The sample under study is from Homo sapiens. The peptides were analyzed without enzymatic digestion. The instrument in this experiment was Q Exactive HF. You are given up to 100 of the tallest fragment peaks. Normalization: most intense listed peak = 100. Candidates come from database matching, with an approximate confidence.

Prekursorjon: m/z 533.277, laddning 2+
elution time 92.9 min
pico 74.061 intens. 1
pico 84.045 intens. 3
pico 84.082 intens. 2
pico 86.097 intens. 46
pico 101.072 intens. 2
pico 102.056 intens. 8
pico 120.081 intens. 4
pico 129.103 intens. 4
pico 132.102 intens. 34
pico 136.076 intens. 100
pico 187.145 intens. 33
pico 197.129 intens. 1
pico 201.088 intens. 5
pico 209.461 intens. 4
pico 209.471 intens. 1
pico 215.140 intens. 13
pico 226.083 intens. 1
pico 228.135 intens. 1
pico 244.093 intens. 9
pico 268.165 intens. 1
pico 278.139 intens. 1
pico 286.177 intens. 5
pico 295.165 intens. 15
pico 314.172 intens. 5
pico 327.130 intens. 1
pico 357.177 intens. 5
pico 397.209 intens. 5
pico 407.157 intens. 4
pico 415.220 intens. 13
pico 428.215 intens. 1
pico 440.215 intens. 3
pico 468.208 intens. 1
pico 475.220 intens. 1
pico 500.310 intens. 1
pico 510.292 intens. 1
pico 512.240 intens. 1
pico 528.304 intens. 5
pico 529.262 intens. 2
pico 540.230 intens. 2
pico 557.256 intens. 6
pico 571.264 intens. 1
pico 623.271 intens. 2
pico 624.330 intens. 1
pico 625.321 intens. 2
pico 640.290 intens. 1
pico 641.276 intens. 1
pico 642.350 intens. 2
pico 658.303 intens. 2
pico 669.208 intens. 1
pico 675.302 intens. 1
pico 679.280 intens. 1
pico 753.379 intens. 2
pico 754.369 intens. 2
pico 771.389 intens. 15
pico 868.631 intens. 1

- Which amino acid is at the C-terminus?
  L/I, that is, leucine or isoleucine.

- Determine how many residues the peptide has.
  9 residues.

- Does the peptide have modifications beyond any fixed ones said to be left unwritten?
  Modifications to report: none.

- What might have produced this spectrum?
  TLAEINEYL (confidence 99%)

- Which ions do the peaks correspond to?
  74.06 -> a1 | 84.05 -> Imm-E-H2O | 86.10 -> Imm-L/I | 102.06 -> Imm-E | 132.10 -> y1 | 136.08 -> Imm-Y | 187.15 -> a2 | 197.13 -> b2-H2O | 201.09 -> int AE | 215.14 -> b2 | 226.08 -> int NE-H2O | 228.14 -> int IN | 244.09 -> int NE | 268.17 -> b3-H2O | 286.18 -> b3 | 295.17 -> y2 | 314.17 -> int LAE | 357.18 -> int EIN | 397.21 -> b4-H2O | 407.16 -> int NEY | 415.22 -> b4 | 428.22 -> int AEIN | 500.31 -> a5 | 510.29 -> b5-H2O | 528.30 -> b5 | 624.33 -> b6-H2O | 625.32 -> b6-NH3 | 642.35 -> b6 | 753.38 -> b7-H2O | 754.37 -> b7-NH3 | 771.39 -> b7

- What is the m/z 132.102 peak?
  m/z 132.102 is labelled y1, which refers to the last residue (L), charge 1+.

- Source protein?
  Forkhead box protein Q1 (FOXQ1, Q9C009), residues 141 to 149.

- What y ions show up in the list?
  y1 and y2.

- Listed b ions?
  b2, b3, b4, b5, b6 and b7.